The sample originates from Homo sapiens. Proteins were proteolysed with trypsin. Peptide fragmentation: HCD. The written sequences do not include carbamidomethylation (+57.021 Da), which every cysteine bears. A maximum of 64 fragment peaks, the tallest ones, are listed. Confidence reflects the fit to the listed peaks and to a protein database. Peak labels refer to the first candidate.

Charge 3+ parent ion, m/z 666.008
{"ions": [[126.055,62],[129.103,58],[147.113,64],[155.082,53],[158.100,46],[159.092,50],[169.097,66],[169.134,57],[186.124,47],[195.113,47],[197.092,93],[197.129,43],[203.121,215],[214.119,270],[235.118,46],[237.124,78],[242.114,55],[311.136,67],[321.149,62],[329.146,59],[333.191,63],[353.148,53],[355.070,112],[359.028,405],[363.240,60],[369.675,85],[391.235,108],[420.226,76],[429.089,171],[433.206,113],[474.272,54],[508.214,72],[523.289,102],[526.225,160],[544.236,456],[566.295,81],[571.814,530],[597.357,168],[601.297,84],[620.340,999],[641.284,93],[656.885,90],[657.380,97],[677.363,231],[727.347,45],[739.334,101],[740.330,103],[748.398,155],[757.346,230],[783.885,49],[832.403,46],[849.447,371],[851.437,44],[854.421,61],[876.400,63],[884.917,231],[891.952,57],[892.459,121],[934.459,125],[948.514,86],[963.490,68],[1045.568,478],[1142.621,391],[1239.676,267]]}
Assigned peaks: {"y1+ +K": 147.113, "y2+ +W": 333.191, "y3+ +S": 420.226, "y5+ +SL": 620.340, "y6+ +G": 677.363, "y7+ +A": 748.398, "y8+ +T": 849.447, "y9+ +V": 948.514, "y10+ +P": 1045.568, "y10++": 523.289, "y11+ +P": 1142.621, "y11++": 571.814, "y12+ +P": 1239.676, "y18++": 891.952, "b2+ +VN": 214.119, "b8+": 757.346, "y1-H2O+": 129.103, "b2-NH3+": 197.092, "b8-H2O+": 739.334, "a2+": 186.124, "int. PG": 155.082, "int. PV-CO": 169.134, "int. PP": 195.113, "int. PV": 197.129, "int. PGS": 242.114, "int. PGSS": 329.146, "int. PPPV": 391.235, "int. PGSSSQ": 544.236, "W immonium": 159.092, "y18++ M+1": 892.459}
Rank 1: VNPGSSSQPPPVTAGSLSWK, near certain
Mods: none
Theoretical neutral mass: 1995.0062 Da
Intensity explained: 63%
Neutral mass: 1995.002 Da